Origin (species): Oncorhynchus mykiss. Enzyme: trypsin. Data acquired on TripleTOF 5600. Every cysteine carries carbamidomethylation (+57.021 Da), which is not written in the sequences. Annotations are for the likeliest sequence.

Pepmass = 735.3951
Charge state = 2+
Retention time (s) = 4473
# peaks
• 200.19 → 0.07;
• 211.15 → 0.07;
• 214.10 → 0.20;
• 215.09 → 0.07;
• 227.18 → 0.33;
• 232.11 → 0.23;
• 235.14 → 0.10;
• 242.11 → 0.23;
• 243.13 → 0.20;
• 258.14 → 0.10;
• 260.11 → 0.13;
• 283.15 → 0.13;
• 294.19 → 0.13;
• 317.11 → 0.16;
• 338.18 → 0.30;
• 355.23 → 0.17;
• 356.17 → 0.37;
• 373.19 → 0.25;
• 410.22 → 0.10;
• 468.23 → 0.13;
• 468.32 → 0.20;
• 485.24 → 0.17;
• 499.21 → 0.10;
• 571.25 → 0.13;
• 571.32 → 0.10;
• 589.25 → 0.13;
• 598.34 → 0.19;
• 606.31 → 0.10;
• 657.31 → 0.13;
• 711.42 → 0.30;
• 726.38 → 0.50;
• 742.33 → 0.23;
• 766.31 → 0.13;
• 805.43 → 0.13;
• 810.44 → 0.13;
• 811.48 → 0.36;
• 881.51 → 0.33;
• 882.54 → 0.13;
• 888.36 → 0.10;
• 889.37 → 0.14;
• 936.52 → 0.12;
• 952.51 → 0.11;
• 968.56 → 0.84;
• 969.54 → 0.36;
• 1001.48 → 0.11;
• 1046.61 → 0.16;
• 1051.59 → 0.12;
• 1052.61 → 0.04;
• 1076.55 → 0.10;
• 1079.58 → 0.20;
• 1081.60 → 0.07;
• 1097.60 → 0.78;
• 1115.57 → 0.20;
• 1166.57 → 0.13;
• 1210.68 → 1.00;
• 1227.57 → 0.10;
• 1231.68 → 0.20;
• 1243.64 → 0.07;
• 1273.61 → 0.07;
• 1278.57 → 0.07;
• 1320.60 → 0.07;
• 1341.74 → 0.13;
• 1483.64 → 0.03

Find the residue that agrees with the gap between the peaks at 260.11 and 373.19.
Observed difference: 113.08. Matching residue: leucine or isoleucine (L/I). Residue mass: 113.08.

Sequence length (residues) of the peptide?
It contains 12 residues.

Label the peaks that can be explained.
338.18 → y2 +YR
598.34 → y4 +LF
711.42 → y5 +L
881.51 → y7 +AV
968.56 → y8 +S
1097.60 → y9 +E
1210.68 → y10 +L
1341.74 → y11 +M
260.11 → b2 +QM
373.19 → b3 +L
468.23 → y3-NH3
1079.58 → y9-H2O
356.17 → b3-NH3
571.25 → b5-H2O
742.33 → b7-NH3
1115.57 → b10-NH3
232.11 → a2
726.38 → p-H2O²⁺
243.13 → int. LE

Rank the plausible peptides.
QMLESAVLLFYR (very strong, 99%)

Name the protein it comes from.
Fibrinogen C-terminal domain-containing protein (A0A8C7P778), residues 324 to 335 (other genes whose proteins hold it: 2).

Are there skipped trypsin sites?
Zero.

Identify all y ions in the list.
y2, y4, y5, y7, y8, y9, y10 and y11.

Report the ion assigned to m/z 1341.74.
mz=1341.74; ion=y11; description=the last 11 residues (MLESAVLLFYR), charge 1+